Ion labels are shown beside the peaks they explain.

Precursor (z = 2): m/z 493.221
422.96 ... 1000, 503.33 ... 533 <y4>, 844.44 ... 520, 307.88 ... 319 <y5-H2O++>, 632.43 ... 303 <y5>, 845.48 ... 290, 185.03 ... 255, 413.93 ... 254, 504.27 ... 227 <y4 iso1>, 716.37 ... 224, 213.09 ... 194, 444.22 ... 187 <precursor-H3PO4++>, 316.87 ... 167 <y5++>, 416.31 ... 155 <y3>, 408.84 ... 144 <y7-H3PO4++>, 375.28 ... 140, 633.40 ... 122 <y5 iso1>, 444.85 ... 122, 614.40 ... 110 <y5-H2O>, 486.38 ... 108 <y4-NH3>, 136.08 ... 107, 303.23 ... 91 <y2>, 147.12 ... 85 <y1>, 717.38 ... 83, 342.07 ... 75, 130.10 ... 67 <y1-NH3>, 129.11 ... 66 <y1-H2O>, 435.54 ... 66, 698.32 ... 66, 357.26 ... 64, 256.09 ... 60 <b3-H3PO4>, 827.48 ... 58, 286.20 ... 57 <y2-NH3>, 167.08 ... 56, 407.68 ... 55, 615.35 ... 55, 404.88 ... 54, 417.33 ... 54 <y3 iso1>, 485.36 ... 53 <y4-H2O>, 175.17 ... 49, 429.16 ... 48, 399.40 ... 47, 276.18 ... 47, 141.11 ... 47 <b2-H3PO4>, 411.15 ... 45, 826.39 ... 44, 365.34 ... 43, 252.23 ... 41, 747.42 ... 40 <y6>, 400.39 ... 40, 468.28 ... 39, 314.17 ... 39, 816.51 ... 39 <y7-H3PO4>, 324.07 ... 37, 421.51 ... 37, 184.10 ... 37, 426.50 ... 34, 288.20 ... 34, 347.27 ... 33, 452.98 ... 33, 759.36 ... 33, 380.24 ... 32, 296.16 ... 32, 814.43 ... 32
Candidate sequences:
1) AS[Phospho]DESLRK: confident
Elemental formula: C36H65N12O18P
Monoisotopic mass: 984.4277 Da
Share of listed intensity explained: 40%
Bond coverage: 6 of 7
Protein match: Sodium-dependent phosphate transporter 2 (Slc20a2, Q80UP8)
Residues: 255-262
Observed mass: 984.427 Da

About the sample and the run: The biological material was derived from Mus musculus. Acquisition was done on Orbitrap Fusion Lumos. Expect fragment mass errors of up to 0.5 m/z.